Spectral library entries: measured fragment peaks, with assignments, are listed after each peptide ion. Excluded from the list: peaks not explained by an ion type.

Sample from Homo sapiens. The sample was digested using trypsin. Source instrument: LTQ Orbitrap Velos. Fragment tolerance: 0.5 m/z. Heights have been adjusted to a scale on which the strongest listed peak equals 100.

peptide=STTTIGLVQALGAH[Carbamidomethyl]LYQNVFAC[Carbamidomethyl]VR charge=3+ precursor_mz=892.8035
434.28 4 y(3)
505.39 5 y(4)
652.42 22 y(5)
653.40 6 y(5)+i
704.66 6 b(14)^2
732.72 6 y(11)^2
751.59 4 y(6)
768.27 8 y(12)^2
796.75 18 y(13)^2 or y(21)^3
842.78 7 b(16)^2
865.54 6 y(7)
906.95 8 b(17)^2
952.85 17 y(16)^2
963.92 10 b(18)^2
993.63 10 y(8)
1002.41 26 y(17)^2
1013.46 65 b(19)^2
1059.00 11 y(18)^2
1085.72 4 b(11)
1087.42 100 y(19)^2
1122.58 10 b(21)^2
1143.99 11 y(20)^2
Confidence: 85%